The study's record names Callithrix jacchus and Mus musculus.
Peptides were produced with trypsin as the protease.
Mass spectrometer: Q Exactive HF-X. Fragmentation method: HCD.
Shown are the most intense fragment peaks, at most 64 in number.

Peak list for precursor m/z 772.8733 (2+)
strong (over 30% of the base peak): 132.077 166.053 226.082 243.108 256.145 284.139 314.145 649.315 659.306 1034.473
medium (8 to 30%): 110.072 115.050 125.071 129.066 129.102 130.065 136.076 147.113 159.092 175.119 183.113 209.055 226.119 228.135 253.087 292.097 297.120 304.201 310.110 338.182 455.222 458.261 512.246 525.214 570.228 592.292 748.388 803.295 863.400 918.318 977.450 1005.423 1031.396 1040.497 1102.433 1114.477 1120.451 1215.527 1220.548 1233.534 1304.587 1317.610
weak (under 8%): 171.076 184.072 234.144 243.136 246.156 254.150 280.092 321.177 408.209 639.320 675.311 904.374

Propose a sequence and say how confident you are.
GAVPWGNDVGPSSSSK (confidence 0.99)

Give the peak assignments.
147.113 y1 | 234.144 y2 | 321.177 y3 | 408.209 y4 | 592.292 y6 | 649.315 y7 | 748.388 y8 | 863.400 y9 | 977.450 y10 | 1034.473 y11 | 1220.548 y12 | 1317.610 y13 | 659.306 y13^2 | 129.066 b2 | 228.135 b3 | 129.102 y1-H2O | 254.150 int. VGP | 570.228 int. PWGND | 159.092 immonium W

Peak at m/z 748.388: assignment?
The signal at m/z 748.388 is annotated y8: the last 8 residues (VGPSSSSK), charge 1+.

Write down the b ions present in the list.
b2 and b3.

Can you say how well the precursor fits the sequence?
The error is +3.5 ppm, given a calculated m/z of 772.8706.

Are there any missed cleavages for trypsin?
Zero missed sites.